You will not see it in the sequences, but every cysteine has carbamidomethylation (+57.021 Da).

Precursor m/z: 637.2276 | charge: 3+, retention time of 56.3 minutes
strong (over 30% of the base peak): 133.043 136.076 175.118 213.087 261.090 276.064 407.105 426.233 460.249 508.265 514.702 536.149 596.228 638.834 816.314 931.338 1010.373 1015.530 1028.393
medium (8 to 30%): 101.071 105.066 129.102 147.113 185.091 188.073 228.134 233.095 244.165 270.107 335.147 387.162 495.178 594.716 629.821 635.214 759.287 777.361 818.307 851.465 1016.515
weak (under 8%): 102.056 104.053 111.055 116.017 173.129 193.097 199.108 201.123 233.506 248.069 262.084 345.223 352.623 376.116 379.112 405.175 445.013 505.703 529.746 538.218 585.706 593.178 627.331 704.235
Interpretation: CDMEVSCPDGYTCCR (0.99)
Molecular formula: C72H112N22O29S5 | Precursor error: +2.1 ppm | Matched intensity: 64% | Precursor neutral mass: 1908.661 Da
Peak labels:
imm. E	102.056
imm. M	104.053
a1	133.043
imm. Y	136.076
y1	175.118
int. PD-CO	185.091
int. PD	213.087
int. ME-CO	233.095
a2	248.069
int. ME	261.090
int. TC	262.084
int. PDG	270.107
b2	276.064
y2	335.147
int. DME	376.116
a3	379.112
b3	407.105
y3	495.178
y8 2+	514.702
b4	536.149
y9-H2O 2+	585.706
y9 2+	594.716
y4	596.228
b5	635.214
b6-H2O	704.235
y5	759.287
y6	816.314
y7	931.338
y8-H2O	1010.373
y8	1028.393

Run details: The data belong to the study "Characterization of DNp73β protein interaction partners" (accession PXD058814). The sample comes from Homo sapiens. Sample conditions: strain: Saos-2; material: cells; extract: co-immunoprecipitate. The digest was prepared with trypsin. The mass spectrometer used was Q Exactive HF, with HCD as the fragmentation method.